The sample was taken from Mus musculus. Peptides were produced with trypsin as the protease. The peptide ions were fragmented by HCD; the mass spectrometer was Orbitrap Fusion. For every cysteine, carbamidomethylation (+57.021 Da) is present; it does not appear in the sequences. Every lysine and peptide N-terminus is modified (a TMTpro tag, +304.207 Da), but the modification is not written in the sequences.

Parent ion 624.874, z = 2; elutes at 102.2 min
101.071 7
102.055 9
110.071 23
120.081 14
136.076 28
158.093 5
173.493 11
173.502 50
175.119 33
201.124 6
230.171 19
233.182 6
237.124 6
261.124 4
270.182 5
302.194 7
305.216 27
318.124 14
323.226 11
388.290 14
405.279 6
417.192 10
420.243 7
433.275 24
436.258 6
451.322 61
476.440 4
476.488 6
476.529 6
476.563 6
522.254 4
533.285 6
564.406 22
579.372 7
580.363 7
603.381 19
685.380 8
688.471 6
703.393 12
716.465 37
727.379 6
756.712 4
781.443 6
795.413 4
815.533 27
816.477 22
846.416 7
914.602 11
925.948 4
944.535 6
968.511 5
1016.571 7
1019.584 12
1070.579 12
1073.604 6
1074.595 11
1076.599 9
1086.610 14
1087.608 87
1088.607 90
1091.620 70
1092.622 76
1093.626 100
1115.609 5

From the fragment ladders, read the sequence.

Precursor neutral mass is 1247.733 Da (m/z 624.874, charge state 2+).

Reading the y ions from the C-terminus, with water plus a proton (19.018) as the start:
y1 175.119: +156.101 = R
y(n) 533.285: +358.166 = a stretch that the mass alone does not identify
y(n) 703.393: +170.108 = a mass that would fit A + V, or G + L/I
y(n) 816.477: +113.084 = L/I
Going from the last y ion to the whole peptide (MH+): 432.26 = Q with the terminal +304.21

b-ion ladder, read starting at the N-terminus, from a single proton (1.007):
b1 433.275: +432.268 = Q with the terminal +304.21
b3 603.381: +170.106 = a mass that would fit A + V, or G + L/I
b4 716.465: +113.084 = L/I
b5 815.533: +99.068 = V
b6 914.602: +99.069 = V
(MH+ - H2O) less the final b ion: 316.13 = a mass that would fit C(+57.02) + R

The complement of y 703.393 lies 57.03 from b 603.381: G
The complement of y 175.119 lies 160.03 from b 914.602: C(+57.02)

It matches QLGLVVCR, which is 1247.734 Da by calculation. These steps cannot tell L from I.

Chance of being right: 99%
Ions assigned: 101.071 [Q immonium], 158.093 [y1-NH3], 175.119 [y1], 305.216 [whole tag], 318.124 [y2-NH3], 405.279 [a1], 417.192 [y3-NH3], 433.275 [b1], 533.285 [y4], 603.381 [b3], 688.471 [a4], 703.393 [y6], 716.465 [b4], 815.533 [b5], 816.477 [y7], 914.602 [b6]